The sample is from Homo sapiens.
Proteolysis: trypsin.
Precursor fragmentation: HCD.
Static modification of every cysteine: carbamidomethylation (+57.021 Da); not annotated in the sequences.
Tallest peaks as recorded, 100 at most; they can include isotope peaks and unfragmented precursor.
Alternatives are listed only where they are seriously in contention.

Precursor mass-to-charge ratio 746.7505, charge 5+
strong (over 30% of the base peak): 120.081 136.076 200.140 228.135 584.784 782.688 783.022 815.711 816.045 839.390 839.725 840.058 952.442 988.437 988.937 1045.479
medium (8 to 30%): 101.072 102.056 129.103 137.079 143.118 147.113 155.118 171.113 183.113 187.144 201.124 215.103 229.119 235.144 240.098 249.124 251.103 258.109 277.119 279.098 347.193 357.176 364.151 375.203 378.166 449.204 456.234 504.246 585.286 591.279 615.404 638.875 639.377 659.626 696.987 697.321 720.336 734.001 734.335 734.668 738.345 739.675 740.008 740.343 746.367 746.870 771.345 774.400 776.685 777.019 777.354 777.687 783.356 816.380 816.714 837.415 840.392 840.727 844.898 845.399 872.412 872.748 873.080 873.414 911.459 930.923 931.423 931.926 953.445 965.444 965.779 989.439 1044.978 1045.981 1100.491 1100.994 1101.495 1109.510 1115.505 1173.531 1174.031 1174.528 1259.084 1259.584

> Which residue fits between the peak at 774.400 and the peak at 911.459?
The separation is 137.059, consistent with histidine (H) at residue mass 137.059.

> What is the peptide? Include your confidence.
NIFESFVDYVAVEQLDGDNKYDAGEHGLQEAEK
Estimated probability: 0.99

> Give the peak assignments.
m/z 147.113: y1
m/z 347.193: y3
m/z 774.400: y7
m/z 911.459: y8
m/z 456.234: y8(2+)
m/z 584.784: y11(2+)
m/z 844.898: y15(2+)
m/z 930.923: y17(2+)
m/z 988.437: y18(2+)
m/z 1044.978: y19(2+)
m/z 696.987: y19(3+)
m/z 739.675: y20(3+)
m/z 1173.531: y21(2+)
m/z 782.688: y21(3+)
m/z 815.711: y22(3+)
m/z 839.390: y23(3+)
m/z 872.412: y24(3+)
m/z 228.135: b2
m/z 375.203: b3
m/z 504.246: b4
m/z 591.279: b5
m/z 738.345: b6
m/z 837.415: b7
m/z 952.442: b8
m/z 1115.505: b9
m/z 129.103: y1-H2O
m/z 1100.491: y20-NH3(2+)
m/z 720.336: b6-H2O
m/z 200.140: a2
m/z 143.118: int. VA-CO
m/z 171.113: int. VA
m/z 201.124: int. VE-CO
m/z 215.103: int. VD
m/z 229.119: int. VE
m/z 240.098: int. EQ-H2O
m/z 249.124: int. FE-CO
m/z 251.103: int. DY-CO
m/z 258.109: int. EQ
m/z 277.119: int. FE
m/z 279.098: int. DY
m/z 357.176: int. VEQ
m/z 364.151: int. FES
m/z 378.166: int. VDY
m/z 449.204: int. SFVD
m/z 101.072: immonium Q
m/z 102.056: immonium E
m/z 120.081: immonium F
m/z 136.076: immonium Y
m/z 137.079: immonium Y M+1
m/z 585.286: y11(2+) M+1
m/z 697.321: y19(3+) M+1
m/z 740.008: y20(3+) M+1
m/z 740.343: y20(3+) M+2
m/z 783.022: y21(3+) M+1
m/z 783.356: y21(3+) M+2
m/z 816.045: y22(3+) M+1
m/z 816.380: y22(3+) M+2
m/z 816.714: y22(3+) M+3
m/z 839.725: y23(3+) M+1
m/z 840.058: y23(3+) M+2
m/z 840.392: y23(3+) M+3
m/z 845.399: y15(2+) M+1
m/z 872.748: y24(3+) M+1
m/z 873.080: y24(3+) M+2
m/z 873.414: y24(3+) M+3
m/z 931.423: y17(2+) M+1
m/z 931.926: y17(2+) M+2
m/z 953.445: b8 M+1
m/z 988.937: y18(2+) M+1
m/z 989.439: y18(2+) M+2
m/z 1045.479: y19(2+) M+1
m/z 1045.981: y19(2+) M+2
m/z 1100.994: y20-NH3(2+) M+1
m/z 1101.495: y20-NH3(2+) M+2
m/z 1174.031: y21(2+) M+1
m/z 1174.528: y21(2+) M+2